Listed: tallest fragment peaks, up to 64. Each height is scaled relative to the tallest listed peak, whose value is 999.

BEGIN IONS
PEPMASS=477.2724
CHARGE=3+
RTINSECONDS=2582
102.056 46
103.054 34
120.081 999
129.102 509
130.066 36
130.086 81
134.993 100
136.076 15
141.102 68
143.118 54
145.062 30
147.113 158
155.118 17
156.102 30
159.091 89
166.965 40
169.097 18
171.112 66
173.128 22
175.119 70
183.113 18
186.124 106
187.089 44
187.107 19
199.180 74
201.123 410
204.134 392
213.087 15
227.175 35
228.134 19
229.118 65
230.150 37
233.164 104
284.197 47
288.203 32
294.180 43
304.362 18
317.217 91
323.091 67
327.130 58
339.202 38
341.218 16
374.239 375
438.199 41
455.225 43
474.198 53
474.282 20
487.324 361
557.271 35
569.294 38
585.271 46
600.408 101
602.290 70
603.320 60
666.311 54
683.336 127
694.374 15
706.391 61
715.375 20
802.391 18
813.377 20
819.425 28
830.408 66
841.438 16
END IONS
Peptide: DIKPDNFLIGLGK (prob. 0.99)
Molecular formula: C66H108N16O19
Monoisotopic mass: 1428.7977 Da
Mass error: -1.6 ppm
Intensity explained: 76%
Backbone bonds with an ion: 9 of 12
Protein match: Casein kinase I (PCOR1329_LOCUS20076, A0ABN9RI83)
Location: 128-140
Neutral mass: 1428.795 Da
Ions assigned: {"147.113": "y1", "204.134": "y2", "317.217": "y3", "374.239": "y4", "487.324": "y5", "600.408": "y6", "229.118": "b2", "569.294": "b5", "683.336": "b6", "830.408": "b7", "129.102": "y1-H2O", "130.086": "y1-NH3", "186.124": "y2-H2O", "187.107": "y2-NH3", "339.202": "b3-H2O", "666.311": "b6-NH3", "813.377": "b7-NH3", "201.123": "a2", "143.118": "internal IG-CO", "171.112": "internal IG", "199.180": "internal LI-CO", "213.087": "internal PD", "227.175": "internal LI", "228.134": "internal GLG", "284.197": "internal LIG", "327.130": "internal PDN", "341.218": "internal IGLG", "455.225": "internal KPDN", "474.198": "internal PDNF", "120.081": "immonium F"}

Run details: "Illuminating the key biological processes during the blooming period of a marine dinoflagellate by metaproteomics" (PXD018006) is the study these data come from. Organism(s): Prorocentrum donghaiense. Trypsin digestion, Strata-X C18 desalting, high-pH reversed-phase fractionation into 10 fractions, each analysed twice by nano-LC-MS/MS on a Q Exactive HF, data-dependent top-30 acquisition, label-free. Conditions of this sample: material: cells (field phytoplankton); setting: coastal sea, dinoflagellate bloom area; extract: tryptic peptides, high-pH reversed-phase fraction. The peptides result from digestion with trypsin. MS2 spectra: HCD, acquired on Q Exactive HF.